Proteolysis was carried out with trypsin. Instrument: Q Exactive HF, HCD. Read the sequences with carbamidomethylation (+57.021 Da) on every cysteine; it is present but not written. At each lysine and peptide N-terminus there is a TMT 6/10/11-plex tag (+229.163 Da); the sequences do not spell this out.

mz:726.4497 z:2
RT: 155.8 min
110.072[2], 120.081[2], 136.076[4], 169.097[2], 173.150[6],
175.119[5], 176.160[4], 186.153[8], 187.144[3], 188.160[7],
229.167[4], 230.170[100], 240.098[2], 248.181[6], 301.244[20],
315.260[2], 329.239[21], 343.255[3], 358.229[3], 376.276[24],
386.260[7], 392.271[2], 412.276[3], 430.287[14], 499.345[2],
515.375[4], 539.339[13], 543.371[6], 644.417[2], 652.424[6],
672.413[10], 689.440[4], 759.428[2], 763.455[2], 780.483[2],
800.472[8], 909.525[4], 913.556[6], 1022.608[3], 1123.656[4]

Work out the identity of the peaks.
230.170 (cleaved tag), 376.276 (y1), 329.239 (b1), 301.244 (a1), 430.287 (b2), 539.339 (y2), 672.413 (b4), 800.472 (b5), 652.424 (y3), 543.371 (b3), 913.556 (b6), 136.076 (Imm-Y), 515.375 (a3), 1123.656 (y7), 909.525 (y5), 412.276 (b2-H2O), 1022.608 (y6), 763.455 (y4-NH3), 644.417 (a4), 780.483 (y4)

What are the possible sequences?
VTLEQLYK
Probability: 99%